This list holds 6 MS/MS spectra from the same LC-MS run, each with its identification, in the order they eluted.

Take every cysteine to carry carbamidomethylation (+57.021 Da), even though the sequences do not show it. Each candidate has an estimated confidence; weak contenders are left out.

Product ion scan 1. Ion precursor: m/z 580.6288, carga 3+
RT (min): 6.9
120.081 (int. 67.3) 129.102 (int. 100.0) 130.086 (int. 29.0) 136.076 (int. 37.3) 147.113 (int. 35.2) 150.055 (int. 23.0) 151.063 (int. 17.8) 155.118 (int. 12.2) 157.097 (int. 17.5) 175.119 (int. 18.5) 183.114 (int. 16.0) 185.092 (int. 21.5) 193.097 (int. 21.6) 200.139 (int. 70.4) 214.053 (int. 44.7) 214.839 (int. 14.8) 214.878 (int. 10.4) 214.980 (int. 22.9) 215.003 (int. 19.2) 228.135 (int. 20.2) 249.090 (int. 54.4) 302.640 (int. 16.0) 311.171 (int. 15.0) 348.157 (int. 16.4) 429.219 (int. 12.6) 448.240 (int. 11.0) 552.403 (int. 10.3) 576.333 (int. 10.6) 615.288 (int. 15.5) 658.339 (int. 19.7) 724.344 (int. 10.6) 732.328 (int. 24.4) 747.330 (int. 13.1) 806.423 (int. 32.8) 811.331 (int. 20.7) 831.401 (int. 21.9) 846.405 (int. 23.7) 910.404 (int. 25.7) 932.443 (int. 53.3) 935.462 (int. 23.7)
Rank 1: KTEGELFETEKEATK (0.90)
Modifications: none; Chemical formula: C75H122N18O29; Backbone bonds with an ion: 6 of 14; From protein: 60S ribosomal protein L6 (LOC100836469, I1HZ20); Protein positions: 157-171
Annotated peaks: 147.113 [y1], 448.240 [y4], 576.333 [y5], 806.423 [y7], 935.462 [y8], 658.339 [b6], 129.102 [y1-H2O], 130.086 [y1-NH3], 120.081 [imm. F]

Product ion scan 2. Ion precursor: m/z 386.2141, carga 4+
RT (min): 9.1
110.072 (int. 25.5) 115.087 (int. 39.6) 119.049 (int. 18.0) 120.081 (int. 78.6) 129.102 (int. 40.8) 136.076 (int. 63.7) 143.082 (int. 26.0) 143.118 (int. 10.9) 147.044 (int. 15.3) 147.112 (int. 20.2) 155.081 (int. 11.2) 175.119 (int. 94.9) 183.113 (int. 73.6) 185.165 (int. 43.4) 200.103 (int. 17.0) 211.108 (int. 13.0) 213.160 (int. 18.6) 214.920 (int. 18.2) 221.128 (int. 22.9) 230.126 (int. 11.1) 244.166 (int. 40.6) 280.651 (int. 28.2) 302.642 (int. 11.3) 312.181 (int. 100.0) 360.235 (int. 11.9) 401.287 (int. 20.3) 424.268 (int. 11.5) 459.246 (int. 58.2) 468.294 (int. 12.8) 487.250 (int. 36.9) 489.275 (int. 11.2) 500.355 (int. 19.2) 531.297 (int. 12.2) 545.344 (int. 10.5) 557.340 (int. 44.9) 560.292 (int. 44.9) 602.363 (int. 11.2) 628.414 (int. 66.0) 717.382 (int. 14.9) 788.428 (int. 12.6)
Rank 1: KSVGDLGPADLEGKR (0.99)
Modifications: none; Chemical formula: C65H112N20O23; Backbone bonds with an ion: 7 of 14; From protein: Phosphoglycerate kinase (LOC100831948, I1HI25); Protein positions: 78-92
Annotated peaks: 175.119 [y1], 360.235 [y3], 489.275 [y4], 602.363 [y5], 717.382 [y6], 788.428 [y7], 487.250 [b5]

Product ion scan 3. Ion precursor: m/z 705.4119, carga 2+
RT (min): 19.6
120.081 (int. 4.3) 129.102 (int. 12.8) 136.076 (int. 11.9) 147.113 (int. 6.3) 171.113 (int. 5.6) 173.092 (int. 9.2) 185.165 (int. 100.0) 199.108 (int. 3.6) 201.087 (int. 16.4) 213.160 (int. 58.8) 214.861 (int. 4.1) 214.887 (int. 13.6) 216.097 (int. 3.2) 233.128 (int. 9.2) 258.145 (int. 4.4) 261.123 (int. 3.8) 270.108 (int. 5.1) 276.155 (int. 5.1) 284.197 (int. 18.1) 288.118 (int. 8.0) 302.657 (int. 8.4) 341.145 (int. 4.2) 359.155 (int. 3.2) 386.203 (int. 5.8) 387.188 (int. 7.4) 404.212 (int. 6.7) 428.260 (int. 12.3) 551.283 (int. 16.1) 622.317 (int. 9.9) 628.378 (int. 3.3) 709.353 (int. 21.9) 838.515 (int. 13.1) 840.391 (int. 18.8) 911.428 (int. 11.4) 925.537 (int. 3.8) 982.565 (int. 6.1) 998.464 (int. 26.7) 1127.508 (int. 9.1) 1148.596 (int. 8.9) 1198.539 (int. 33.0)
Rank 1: VLNTGSPITVPVGR (0.90)
Modifications: none; Chemical formula: C62H108N18O19; Backbone bonds with an ion: 5 of 13
Annotated peaks: 428.260 [y4], 628.378 [y6], 838.515 [y8], 925.537 [y9], 213.160 [b2], 982.565 [b10], 185.165 [a2], 386.203 [int(LNTG)]

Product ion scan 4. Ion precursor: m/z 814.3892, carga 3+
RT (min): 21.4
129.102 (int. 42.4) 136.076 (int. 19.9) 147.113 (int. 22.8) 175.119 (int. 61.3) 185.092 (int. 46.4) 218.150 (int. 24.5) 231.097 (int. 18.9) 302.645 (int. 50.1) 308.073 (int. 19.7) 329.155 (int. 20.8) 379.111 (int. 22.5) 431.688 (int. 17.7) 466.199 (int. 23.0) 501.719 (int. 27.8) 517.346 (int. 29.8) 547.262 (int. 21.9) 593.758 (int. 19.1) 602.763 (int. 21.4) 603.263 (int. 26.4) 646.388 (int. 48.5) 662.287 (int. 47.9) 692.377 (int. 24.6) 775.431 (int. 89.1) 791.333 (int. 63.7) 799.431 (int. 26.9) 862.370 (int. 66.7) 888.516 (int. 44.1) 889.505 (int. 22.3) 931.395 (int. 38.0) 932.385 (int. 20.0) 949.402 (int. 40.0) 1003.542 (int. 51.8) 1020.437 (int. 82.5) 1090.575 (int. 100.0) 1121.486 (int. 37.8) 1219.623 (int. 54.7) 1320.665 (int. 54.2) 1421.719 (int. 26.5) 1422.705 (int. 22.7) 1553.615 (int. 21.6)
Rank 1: RGDFADEASATTESDIEETLKR (0.99)
Modifications: none; Chemical formula: C100H161N29O42; Backbone bonds with an ion: 16 of 21; From protein: phosphoenolpyruvate carboxylase (LOC100836533, A0A0Q3JKL5); Protein positions: 127-148
Annotated peaks: 175.119 [y1], 517.346 [y4], 646.388 [y5], 775.431 [y6], 888.516 [y7], 1003.542 [y8], 1090.575 [y9], 1219.623 [y10], 1320.665 [y11], 1421.719 [y12], 329.155 [b3], 547.262 [b5], 662.287 [b6], 791.333 [b7], 862.370 [b8], 431.688 [b8^2], 949.402 [b9], 1020.437 [b10], 1121.486 [b11], 931.395 [b9-H2O], 466.199 [b9-H2O^2], 501.719 [b10-H2O^2], 602.763 [b12-H2O^2], 603.263 [b12-NH3^2], 231.097 [int(TE)]

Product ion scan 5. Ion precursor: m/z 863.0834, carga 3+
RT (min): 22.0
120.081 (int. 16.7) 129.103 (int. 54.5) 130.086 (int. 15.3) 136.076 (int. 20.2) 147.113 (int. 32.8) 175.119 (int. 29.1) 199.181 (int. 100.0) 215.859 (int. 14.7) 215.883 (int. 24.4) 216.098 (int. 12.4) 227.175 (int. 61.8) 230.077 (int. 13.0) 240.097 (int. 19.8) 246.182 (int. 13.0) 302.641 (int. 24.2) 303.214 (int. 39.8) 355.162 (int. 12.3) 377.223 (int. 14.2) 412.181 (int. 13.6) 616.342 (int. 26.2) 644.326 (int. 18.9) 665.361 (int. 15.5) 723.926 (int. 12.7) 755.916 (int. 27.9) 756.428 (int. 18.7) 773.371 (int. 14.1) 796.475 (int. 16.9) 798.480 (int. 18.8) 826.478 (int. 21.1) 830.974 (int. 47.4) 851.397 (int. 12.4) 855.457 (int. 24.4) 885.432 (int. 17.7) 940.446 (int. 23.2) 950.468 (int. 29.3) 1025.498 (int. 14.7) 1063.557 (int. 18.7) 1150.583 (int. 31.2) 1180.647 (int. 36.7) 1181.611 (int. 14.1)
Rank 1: LLEQDNTDLGYDAAKGEYVDMVK (0.90)
Modifications: none; Chemical formula: C112H175N27O41S; Backbone bonds with an ion: 6 of 22; From protein: Uncharacterized protein (LOC100825736, I1I4G9); Protein positions: 500-522
Annotated peaks: 147.113 [y1], 246.182 [y2], 377.223 [y3], 940.446 [y8], 773.371 [y14^2], 227.175 [b2], 129.103 [y1-H2O], 130.086 [y1-NH3], 199.181 [a2], 136.076 [imm. Y]

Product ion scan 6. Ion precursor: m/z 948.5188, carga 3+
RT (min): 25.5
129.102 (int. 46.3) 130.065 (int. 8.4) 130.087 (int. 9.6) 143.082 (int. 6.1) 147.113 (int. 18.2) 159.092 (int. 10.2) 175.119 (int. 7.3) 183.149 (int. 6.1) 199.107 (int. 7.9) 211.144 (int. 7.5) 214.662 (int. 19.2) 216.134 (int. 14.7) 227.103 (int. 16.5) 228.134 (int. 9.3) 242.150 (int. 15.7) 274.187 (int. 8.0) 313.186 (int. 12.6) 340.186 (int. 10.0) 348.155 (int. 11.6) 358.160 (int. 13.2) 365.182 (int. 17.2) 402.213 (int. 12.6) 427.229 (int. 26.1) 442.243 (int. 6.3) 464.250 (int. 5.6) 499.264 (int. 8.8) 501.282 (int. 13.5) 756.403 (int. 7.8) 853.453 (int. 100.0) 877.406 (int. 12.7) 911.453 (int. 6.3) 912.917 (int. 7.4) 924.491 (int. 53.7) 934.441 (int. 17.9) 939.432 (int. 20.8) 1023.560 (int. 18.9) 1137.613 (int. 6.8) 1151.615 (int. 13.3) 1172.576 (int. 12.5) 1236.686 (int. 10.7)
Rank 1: AAVAWDANKPLVIEDVQVAPPQAGEVR (0.90)
Modifications: none; Chemical formula: C127H203N35O39; Backbone bonds with an ion: 13 of 26; From protein: S-(hydroxymethyl)glutathione dehydrogenase (LOC100828897, I1IDV1); Protein positions: 14-40
Annotated peaks: 175.119 [y1], 274.187 [y2], 756.403 [y7], 853.453 [y8], 427.229 [y8^2], 924.491 [y9], 1023.560 [y10], 1151.615 [y11], 143.082 [b2], 242.150 [b3], 313.186 [b4], 499.264 [b5], 1137.613 [b11], 1236.686 [b12], 442.243 [y4-H2O], 183.149 [int(PL-CO)], 211.144 [int(PL)], 228.134 [int(VQ)], 358.160 [int(IED)], 159.092 [imm. W]

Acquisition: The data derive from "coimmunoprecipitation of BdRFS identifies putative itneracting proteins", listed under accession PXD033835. This one is from Brachypodium distachyon. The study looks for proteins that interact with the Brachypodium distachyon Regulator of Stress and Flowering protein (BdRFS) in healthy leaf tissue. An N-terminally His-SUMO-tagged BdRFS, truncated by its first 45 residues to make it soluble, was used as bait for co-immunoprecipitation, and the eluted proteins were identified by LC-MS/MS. Sample details: material: leaf; health: healthy; extract: co-immunoprecipitation eluate, in-gel trypsin digest. The digestion used trypsin. Instrument used: Q Exactive HF. Fragmentation used: HCD.